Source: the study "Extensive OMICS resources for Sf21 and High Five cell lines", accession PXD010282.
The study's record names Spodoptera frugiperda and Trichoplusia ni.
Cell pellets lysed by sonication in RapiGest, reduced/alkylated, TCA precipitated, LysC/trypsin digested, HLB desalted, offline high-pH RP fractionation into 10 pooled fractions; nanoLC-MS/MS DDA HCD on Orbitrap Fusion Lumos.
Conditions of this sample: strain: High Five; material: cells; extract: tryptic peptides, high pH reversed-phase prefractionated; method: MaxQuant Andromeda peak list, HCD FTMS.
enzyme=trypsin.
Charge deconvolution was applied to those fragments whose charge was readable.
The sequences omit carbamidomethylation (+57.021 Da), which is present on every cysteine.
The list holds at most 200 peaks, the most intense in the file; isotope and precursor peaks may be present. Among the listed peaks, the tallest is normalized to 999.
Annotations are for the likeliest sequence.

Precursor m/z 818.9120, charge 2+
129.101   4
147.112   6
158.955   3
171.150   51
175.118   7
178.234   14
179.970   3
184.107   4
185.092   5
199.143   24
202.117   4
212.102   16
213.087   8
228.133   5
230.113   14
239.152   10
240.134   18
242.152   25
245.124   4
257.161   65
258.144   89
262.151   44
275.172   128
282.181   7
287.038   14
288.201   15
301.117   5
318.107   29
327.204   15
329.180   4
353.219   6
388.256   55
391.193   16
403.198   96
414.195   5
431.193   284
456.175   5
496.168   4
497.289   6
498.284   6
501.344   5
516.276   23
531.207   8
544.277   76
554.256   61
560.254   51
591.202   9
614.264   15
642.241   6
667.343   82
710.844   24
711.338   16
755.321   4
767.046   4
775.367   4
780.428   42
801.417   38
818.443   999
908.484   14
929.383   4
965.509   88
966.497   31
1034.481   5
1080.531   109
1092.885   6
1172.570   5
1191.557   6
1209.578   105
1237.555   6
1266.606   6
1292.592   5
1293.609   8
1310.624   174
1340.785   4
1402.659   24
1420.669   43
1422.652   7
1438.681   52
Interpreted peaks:
1310.624,y(11)
1080.531,y(9)
1209.578,y(10)
965.509,y(8)
667.343,y(5)
554.256,y(4)
1438.681,y(12)
171.150,a(2)
262.151,y(2)
1420.669,y(12)-H2O
780.428,y(6)
242.152,internal QI
710.844,y(12)-H2O^2
199.143,b(2)
391.193,y(3)
212.102,internal QT-H2O
327.204,b(3)
908.484,y(7)
230.113,internal QT
1293.609,y(11)-NH3
175.118,y(1)
1191.557,y(10)-H2O
228.133,internal VQ
301.117,internal DGQ
329.180,internal VQT
245.124,y(2)-NH3
202.117,internal QT-CO
Best hit: VVQTEDGQILYESR
Estimated probability: 0.99
Modifications: none; Intensity explained: 32%; Backbone bonds with an ion: 12 of 13; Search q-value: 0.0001; Organism: Trichoplusia ni; Observed mass: 1635.809 Da; Stretches of unproven order: none